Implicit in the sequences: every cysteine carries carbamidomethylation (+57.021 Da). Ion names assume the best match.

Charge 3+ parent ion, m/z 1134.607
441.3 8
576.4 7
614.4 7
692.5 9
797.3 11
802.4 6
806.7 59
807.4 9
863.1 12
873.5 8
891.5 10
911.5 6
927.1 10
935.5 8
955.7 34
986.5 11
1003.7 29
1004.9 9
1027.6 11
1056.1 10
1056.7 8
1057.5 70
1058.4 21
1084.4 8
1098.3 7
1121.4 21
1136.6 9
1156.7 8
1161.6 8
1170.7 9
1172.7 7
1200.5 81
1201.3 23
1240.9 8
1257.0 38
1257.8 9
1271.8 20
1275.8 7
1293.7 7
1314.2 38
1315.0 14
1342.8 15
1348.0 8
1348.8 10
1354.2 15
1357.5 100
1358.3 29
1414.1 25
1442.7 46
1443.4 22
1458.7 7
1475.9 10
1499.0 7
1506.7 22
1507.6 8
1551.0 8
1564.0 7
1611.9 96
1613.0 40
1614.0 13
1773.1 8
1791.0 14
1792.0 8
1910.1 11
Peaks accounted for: 692.5 y6; 1057.5 y9 +PHM; 1170.7 y10 +L; 1271.8 y11 +T; 1342.8 y12 +A; 1611.9 y15 +PTA; 806.7 y15²⁺; 863.1 y16²⁺ +I; 891.5 y17²⁺ +G; 927.1 y18²⁺ +A; 1910.1 y19 +G; 955.7 y19²⁺; 1056.1 y21²⁺ +SL; 1121.4 y22²⁺ +M; 1156.7 y23²⁺ +A; 1200.5 y24²⁺ +S; 1257.0 y25²⁺ +I; 1357.5 y27²⁺ +SN; 1414.1 y28²⁺ +I; 1442.7 y29²⁺ +G; 1506.7 y30²⁺ +E; 576.4 b5; 1003.7 b9; 1161.6 b11 +SA; 1791.0 b18; 873.5 b8-NH3; 1275.8 b12-NH3; 1475.9 b14-NH3; 935.5 b19-H2O²⁺; 1058.4 y9 13C; 1613.0 y15 13C; 1792.0 b18 13C
Top hit: YLLEGISNISAMSLGAGIPTAATLPHMIVDAFK
Est. probability: 0.90
Modified residues: none | Chemical formula: C154H249N37O45S2 | Theoretical neutral mass: 3400.7775 Da | Bond coverage: 19 of 32 | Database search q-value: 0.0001 | From protein: 60S acidic ribosomal protein P0 (Tb11.46.0001, Q386V3) | Species: Trypanosoma brucei | Order taken from the database: Y1-L3, S7-N8, S13-L14, P19-A21, P25-M27, I28-K33

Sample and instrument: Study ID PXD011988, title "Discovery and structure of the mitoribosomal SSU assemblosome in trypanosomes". The sample analysed here came from Trypanosoma brucei brucei TREU927. Conditions of this sample: strain: TREU927; material: affinity-purified mitoribosomal small subunit assembly intermediate. For digestion, trypsin was used. Instrument: LTQ Orbitrap Elite. Expect fragment mass errors of up to 0.5 m/z.